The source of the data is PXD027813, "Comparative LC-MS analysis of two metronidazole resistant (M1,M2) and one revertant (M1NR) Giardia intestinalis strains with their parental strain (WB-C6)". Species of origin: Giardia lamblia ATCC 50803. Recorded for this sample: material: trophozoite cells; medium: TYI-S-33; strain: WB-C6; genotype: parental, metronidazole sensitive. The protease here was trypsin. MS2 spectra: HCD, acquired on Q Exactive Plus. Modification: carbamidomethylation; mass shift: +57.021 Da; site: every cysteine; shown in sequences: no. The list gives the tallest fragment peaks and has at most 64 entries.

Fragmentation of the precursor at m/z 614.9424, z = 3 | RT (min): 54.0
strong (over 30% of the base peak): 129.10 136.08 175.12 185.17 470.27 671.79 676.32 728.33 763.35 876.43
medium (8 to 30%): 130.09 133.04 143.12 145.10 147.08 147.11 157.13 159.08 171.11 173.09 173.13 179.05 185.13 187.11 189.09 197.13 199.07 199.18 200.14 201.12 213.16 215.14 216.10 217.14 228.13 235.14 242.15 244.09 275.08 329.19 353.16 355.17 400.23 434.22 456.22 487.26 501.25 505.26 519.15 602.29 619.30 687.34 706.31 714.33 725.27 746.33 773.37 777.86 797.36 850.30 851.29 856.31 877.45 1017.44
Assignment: YVCNEDSVLSGNACVR, high
Mods: only the fixed ones; Formula: C74H119N23O28S2; Calculated mass: 1841.8036 Da; Error: +0.9 ppm; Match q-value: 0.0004; Species: Giardia intestinalis; Precursor neutral mass: 1841.805 Da; Order not shown by the fragments: Y1-V8, C14-V15
Fragment assignments: {"y(7)": 763.35, "imm. Y": 136.08, "y(6)": 676.32, "y(1)": 175.12, "y(8)": 876.43, "a(2)": 235.14, "imm. C(cam)": 133.04, "y(3)": 434.22, "y(5)": 619.30, "b(7)-H2O": 850.30, "y(4)": 505.26, "int. CNED": 519.15, "y(7)-NH3": 746.33, "b(7)-NH3": 851.29}